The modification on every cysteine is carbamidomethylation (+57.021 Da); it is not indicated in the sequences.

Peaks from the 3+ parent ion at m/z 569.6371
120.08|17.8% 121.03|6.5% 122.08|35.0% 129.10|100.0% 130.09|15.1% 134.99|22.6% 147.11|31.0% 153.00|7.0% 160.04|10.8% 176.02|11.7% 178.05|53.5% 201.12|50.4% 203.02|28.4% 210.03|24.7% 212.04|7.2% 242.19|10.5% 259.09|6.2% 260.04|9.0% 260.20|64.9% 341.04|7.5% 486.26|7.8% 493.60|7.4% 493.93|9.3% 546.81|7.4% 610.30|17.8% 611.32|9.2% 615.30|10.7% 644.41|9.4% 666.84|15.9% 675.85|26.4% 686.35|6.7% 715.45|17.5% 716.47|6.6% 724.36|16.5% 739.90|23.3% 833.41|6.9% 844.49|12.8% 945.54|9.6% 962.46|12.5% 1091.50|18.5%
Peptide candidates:
  DLKEEFTEALRDLK, secure, 98%
Modified residues: none | Calculated mass: 1705.8887 Da | Error: +0.5 ppm | Precursor neutral mass: 1705.889 Da | Stretches of unproven order: D1-L2, L10-R11
Peak labels: 120.08 -> imm. F, 129.10 -> y1-18, 130.09 -> y1-17, 147.11 -> y1, 201.12 -> a2, 242.19 -> y2-18, 259.09 -> int EE, 260.20 -> y2, 486.26 -> b4, 493.60 -> y12^3, 493.93 -> y12^3 13C, 546.81 -> y9^2, 615.30 -> b5, 644.41 -> y5, 666.84 -> b11^2, 675.85 -> y11^2, 715.45 -> y6, 724.36 -> b12^2, 739.90 -> y12^2, 844.49 -> y7, 945.54 -> y8

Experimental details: The origin of the sample is Mus musculus. Anti-DICER or rabbit IgG immunoprecipitation from 17–18 dpp testis lysate, on-bead trypsin digestion; Easy-nLC1200 C18 nanoLC, 30 min gradient, Q Exactive HF-X data-dependent HCD top10; Mascot/Proteome Discoverer search. Sample conditions: material: testis lysate; time: 17-18 days postpartum; treatment: anti-DICER immunoprecipitation; extract: immunoprecipitate, on-bead trypsin digest. The protease used was trypsin. Peptides were fragmented with HCD and the spectra were recorded on Q Exactive HF-X.